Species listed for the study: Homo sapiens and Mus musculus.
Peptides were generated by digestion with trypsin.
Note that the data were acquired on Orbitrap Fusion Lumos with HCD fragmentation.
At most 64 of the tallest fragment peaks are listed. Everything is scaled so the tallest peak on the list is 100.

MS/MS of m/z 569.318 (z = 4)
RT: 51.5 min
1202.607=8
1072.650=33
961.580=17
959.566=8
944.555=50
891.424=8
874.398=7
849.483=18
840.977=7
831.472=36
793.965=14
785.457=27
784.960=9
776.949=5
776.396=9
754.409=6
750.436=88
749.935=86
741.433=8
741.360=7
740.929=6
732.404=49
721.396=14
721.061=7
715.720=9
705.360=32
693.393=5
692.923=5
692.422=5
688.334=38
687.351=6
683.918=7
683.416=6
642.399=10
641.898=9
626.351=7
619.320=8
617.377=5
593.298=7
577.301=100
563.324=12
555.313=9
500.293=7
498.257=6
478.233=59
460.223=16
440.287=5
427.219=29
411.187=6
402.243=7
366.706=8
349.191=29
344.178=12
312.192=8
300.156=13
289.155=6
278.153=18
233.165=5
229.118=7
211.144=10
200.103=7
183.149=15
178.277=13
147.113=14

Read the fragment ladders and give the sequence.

Precursor at m/z 569.318 and 4+, hence neutral mass 2273.243 Da.

y series, read from the C-terminus, starting from water plus a proton (19.018):
y1 147.113: +128.095 = K
y2 278.153: +131.040 = M
y3 349.191: +71.038 = A
y4 478.233: +129.042 = E
y5 577.301: +99.068 = V
y6 705.360: +128.059 = Q
y7 776.396: +71.036 = A
y8 891.424: +115.028 = D
y ion 1202.607: +311.183 = a stretch that the mass alone does not identify
From the final y ion to the full peptide (MH+): 1071.64 = a stretch that the mass alone does not identify

Stepping through the b ions from the N-terminus, beginning from a proton (1.007):
b ion 617.377: +616.370 = a stretch that the mass alone does not identify
b ion 732.404: +115.027 = D
b ion 831.472: +99.068 = V
b ion 944.555: +113.083 = L/I
b ion 1072.650: +128.095 = K

Partial sequence: [gap 616.370]DVLK[gap 311.183]DAQVEAMK. L = Leu or Ile.

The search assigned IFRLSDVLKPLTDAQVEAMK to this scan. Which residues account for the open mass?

- IFRLS: calculated 616.370, observed 616.370
- PLT: calculated 311.185, observed 311.183
The whole peptide comes to 2273.245 Da, against 2273.243 measured.

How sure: 99%
Matched peaks:
y1	147.113
internal PL-CO	183.149
internal AQ	200.103
internal PL	211.144
internal VE	229.118
a2	233.165
y2	278.153
y5 2+	289.155
internal VEA	300.156
internal PLT	312.192
y6-H2O 2+	344.178
y3	349.191
b6 2+	366.706
internal PLTD	427.219
internal KPLT	440.287
y4-H2O	460.223
y4	478.233
internal PLTDA	498.257
b13 3+	500.293
y5	577.301
y11-NH3 2+	593.298
b5	617.377
b11 2+	641.898
b11 2+ iso1	642.399
b12-H2O 2+	683.416
b12-H2O 2+ iso1	683.918
y6-H2O	687.351
y6-NH3	688.334
b12 2+	692.422
b12 2+ iso1	692.923
y6	705.360
y19 3+	721.061
y19 3+ iso1	721.396
b6	732.404
b13-H2O 2+	740.929
b13-H2O 2+ iso1	741.433
b13 2+	749.935
b13 2+ iso1	750.436
y7	776.396
b14 2+	785.457
b7	831.472
b15-NH3 2+	840.977
b15 2+	849.483
y8-NH3	874.398
y8	891.424
b8	944.555
b9	1072.650
y11	1202.607